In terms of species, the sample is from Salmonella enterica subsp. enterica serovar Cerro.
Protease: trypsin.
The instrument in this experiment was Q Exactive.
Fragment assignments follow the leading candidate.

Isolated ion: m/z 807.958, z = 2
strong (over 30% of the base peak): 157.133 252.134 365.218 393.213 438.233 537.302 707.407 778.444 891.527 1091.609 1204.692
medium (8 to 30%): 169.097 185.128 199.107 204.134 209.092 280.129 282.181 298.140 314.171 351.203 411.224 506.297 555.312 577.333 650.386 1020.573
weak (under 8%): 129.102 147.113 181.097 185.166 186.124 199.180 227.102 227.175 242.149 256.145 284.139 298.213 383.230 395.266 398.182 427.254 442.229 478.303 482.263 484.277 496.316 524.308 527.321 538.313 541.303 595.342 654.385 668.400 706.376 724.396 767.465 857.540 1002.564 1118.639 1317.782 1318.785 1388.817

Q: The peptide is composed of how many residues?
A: Residue count: 16.

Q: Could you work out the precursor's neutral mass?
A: Using (m/z − 1.00728) × 2, the mass is 1613.901 Da.

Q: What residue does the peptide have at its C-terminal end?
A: It is lysine (K).

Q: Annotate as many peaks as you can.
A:
147.113	y1
204.134	y2
351.203	y3
438.233	y4
537.302	y5
650.386	y6
707.407	y7
778.444	y8
891.527	y9
1020.573	y10
1091.609	y11
1204.692	y12
1317.782	y13
1388.817	y14
227.102	b2
298.140	b3
411.224	b4
524.308	b5
595.342	b6
129.102	y1-H2O
186.124	y2-H2O
1002.564	y10-H2O
209.092	b2-H2O
280.129	b3-H2O
393.213	b4-H2O
506.297	b5-H2O
577.333	b6-H2O
706.376	b7-H2O
199.107	a2
383.230	a4
496.316	a5
157.133	int(AI-CO)
169.097	int(PA)
185.128	int(AI)
199.180	int(IL-CO)
227.175	int(IL)
242.149	int(IAG)
282.181	int(PAI)
298.213	int(AIL)
314.171	int(LAE)
395.266	int(PAIL)
427.254	int(ILAE)

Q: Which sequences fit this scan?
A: {"EPAILAEIAGIVSFGK": "99%"}

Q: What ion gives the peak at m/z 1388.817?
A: The m/z 1388.817 peak is y14, meaning the last 14 residues (AILAEIAGIVSFGK), charge 1+.

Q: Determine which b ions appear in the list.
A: b2, b3, b4, b5 and b6.

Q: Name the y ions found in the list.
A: y1, y2, y3, y4, y5, y6, y7, y8, y9, y10, y11, y12, y13 and y14.